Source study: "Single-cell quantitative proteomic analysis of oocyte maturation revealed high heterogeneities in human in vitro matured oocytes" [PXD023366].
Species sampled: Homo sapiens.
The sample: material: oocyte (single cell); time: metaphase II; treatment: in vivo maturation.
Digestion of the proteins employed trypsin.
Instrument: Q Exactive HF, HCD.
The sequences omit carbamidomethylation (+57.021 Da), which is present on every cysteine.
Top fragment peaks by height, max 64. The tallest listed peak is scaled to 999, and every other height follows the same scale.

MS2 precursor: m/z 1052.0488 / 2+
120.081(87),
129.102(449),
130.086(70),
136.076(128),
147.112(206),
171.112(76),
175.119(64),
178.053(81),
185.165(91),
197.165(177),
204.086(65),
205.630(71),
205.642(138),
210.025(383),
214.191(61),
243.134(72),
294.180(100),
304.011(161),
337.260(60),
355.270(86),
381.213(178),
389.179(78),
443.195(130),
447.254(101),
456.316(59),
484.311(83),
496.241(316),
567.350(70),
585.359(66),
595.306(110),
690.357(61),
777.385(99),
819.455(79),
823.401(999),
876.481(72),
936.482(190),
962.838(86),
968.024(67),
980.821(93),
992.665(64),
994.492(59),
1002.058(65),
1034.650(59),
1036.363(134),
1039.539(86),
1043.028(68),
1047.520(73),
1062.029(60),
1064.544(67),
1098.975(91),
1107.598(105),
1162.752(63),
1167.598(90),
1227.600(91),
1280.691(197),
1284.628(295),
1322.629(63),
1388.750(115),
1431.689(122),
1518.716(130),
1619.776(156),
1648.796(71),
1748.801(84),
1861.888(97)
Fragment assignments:
- 147.112: y1 +K
- 294.180: y2 +F
- 381.213: y3 +S
- 496.241: y4 +D
- 595.306: y5 +V
- 823.401: y7 +PM
- 936.482: y8 +L
- 1064.544: y9 +Q
- 1227.600: y10 +Y
- 1284.628: y11 +G
- 1431.689: y12 +F
- 1518.716: y13 +S
- 1619.776: y14 +T
- 1748.801: y15 +E
- 1861.888: y16 +L
- 355.270: b3 +KIL
- 484.311: b4 +E
- 585.359: b5 +T
- 819.455: b7 +SF
- 876.481: b8 +G
- 1039.539: b9 +Y
- 1167.598: b10 +Q
- 1280.691: b11 +L
- 129.102: y1-H2O
- 130.086: y1-NH3
- 1047.520: y9-NH3
- 337.260: b3-H2O
- 567.350: b5-H2O
- 214.191: a2
- 456.316: a4
- 1043.028: p-H2O 2+
- 243.134: int. LE
- 443.195: int. PMVD
- 120.081: imm F
- 136.076: imm Y
Putative IDs:
- KILETSFGYQLPMVDSFK (prob. 99%)
Mods: none | Theoretical neutral mass: 2102.0758 Da | Precursor error: +3.4 ppm | Intensity explained: 65% | Bonds covered: 15 of 17 | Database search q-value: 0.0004 | Species: Homo sapiens | Neutral mass: 2102.083 Da | Order not fixed by the main ion series: K1-I2, P12-M13